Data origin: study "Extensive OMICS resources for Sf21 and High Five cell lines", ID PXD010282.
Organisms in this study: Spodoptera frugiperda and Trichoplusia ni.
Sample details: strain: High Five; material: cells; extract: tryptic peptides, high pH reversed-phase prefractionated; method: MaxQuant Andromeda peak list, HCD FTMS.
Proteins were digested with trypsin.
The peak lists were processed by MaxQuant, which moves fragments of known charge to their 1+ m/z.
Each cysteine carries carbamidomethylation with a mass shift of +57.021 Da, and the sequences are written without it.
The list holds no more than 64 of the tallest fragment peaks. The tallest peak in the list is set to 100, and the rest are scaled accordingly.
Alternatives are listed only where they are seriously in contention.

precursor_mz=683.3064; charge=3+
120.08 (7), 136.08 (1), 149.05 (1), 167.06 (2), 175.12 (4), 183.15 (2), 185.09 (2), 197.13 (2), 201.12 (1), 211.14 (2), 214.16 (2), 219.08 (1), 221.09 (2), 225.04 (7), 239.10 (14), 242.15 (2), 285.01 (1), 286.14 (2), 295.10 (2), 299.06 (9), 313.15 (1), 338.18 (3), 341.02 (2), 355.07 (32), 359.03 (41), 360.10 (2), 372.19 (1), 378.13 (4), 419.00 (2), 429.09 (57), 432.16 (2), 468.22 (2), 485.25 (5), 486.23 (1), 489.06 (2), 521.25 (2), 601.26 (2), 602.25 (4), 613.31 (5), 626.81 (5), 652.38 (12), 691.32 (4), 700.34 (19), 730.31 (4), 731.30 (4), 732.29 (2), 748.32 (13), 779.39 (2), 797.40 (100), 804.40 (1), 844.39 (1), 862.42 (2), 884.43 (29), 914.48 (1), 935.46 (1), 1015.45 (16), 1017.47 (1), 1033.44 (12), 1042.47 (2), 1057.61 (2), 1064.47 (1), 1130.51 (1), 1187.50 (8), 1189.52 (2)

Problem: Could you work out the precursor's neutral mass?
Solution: 2046.897 Da, obtained as 3 × (m/z − 1.00728).

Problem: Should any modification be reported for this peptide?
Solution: Nope.

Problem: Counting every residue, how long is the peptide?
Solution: Its length is 17 residues.

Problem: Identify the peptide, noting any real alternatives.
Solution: QLFDDELGDMSPSQFYR, 0.99

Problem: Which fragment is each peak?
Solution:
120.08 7 F immonium
136.08 1 Y immonium
149.05 1 none
167.06 2 none
175.12 4 y_1
183.15 2 none
185.09 2 internal SP
197.13 2 none
201.12 1 none
211.14 2 none
214.16 2 a_2
219.08 1 internal MS
221.09 2 none
225.04 7 none
239.10 14 none
242.15 2 b_2
285.01 1 none
286.14 2 internal LGD
295.10 2 none
299.06 9 none
313.15 1 internal PSQ
338.18 3 y_2
341.02 2 none
355.07 32 none
359.03 41 none
360.10 2 internal DDE
372.19 1 b_3-NH3
378.13 4 internal FDD
419.00 2 none
429.09 57 none
432.16 2 none
468.22 2 y_3-NH3
485.25 5 y_3
486.23 1 b_4-H2O
489.06 2 none
521.25 2 none
601.26 2 b_5-H2O
602.25 4 b_5-NH3
613.31 5 y_4
626.81 5 none
652.38 12 none
691.32 4 none
700.34 19 y_5
730.31 4 b_6-H2O
731.30 4 b_6-NH3
732.29 2 none
748.32 13 b_6
779.39 2 y_6-H2O
797.40 100 y_6
804.40 1 none
844.39 1 none
862.42 2 none
884.43 29 y_7
914.48 1 none
935.46 1 none
1015.45 16 none
1017.47 1 none
1033.44 12 b_9
1042.47 2 none
1057.61 2 none
1064.47 1 none
1130.51 1 y_9
1187.50 8 y_10
1189.52 2 none

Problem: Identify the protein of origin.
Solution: Uncharacterized protein LOC113500711 (LOC113500711, A0A7E5W9S7, Trichoplusia ni), residues 120 to 136.

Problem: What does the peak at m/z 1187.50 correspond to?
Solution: At m/z 1187.50: y_10, corresponding to the last 10 residues (GDMSPSQFYR), charge 1+.

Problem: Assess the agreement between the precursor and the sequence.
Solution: Error -0.9 ppm vs. calculated m/z 683.3070.